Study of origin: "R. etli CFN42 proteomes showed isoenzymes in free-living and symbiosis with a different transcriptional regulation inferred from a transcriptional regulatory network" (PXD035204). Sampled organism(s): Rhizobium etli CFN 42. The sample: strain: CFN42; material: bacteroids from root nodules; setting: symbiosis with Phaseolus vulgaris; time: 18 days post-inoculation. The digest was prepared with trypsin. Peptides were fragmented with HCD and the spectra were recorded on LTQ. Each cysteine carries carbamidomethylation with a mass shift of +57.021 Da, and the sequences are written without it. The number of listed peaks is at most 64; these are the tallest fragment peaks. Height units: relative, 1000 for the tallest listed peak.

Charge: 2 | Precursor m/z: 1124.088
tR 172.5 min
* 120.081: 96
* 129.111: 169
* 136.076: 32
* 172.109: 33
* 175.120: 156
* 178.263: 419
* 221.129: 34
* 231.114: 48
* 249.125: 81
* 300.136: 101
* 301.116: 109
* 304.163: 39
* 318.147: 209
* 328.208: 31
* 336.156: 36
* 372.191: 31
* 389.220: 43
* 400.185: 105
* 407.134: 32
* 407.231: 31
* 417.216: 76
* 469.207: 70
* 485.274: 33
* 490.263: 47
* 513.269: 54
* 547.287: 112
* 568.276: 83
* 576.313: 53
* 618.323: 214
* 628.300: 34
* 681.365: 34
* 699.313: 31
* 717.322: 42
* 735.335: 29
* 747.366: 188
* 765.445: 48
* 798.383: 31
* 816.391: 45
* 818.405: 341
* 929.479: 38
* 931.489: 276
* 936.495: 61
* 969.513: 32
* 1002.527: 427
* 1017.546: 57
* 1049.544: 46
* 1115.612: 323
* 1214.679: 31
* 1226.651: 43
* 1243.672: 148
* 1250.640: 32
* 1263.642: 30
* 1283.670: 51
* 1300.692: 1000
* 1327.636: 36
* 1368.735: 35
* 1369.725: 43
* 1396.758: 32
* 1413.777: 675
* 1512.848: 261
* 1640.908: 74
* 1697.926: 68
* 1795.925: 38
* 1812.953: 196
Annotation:
1300.692 → y13
1413.777 → y14
1002.527 → y10
818.405 → y8
1115.612 → y11
931.489 → y9
1512.848 → y15
618.323 → y6
318.147 → b3-H2O
1812.953 → y18
747.366 → y7
175.120 → y1
1243.672 → y12
547.287 → y5
301.116 → N[+0.9840]GQ internal
400.185 → VN[+0.9840]GQ internal
120.081 → immonium F
249.125 → b2
417.216 → b4-H2O
1640.908 → y16
1697.926 → y17
1283.670 → y13-NH3
231.114 → b2-H2O
490.263 → y4
816.391 → b8-H2O
1226.651 → y12-NH3
717.322 → b7-H2O
304.163 → y2
929.479 → b9-H2O
1795.925 → y18-NH3
336.156 → b3
221.129 → a2
1396.758 → y14-NH3
735.335 → b7
Call: FTSVN[+0.9840]GQVLGQLALAEAGSVER
Reliability: firm, 99%
PTMs: deamidation on N5
Elemental formula: C97H159N27O34
Calculated monoisotopic mass: 2246.1543 Da
Share of listed intensity explained: 76%
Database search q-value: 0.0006
From protein: Probable L-ascorbate oxidase protein (RHE_PD00035, Q8KKW5)
Taxon: Rhizobium etli
Neutral mass: 2246.161 Da
Order not shown by the fragments: F1-T2, S19-V20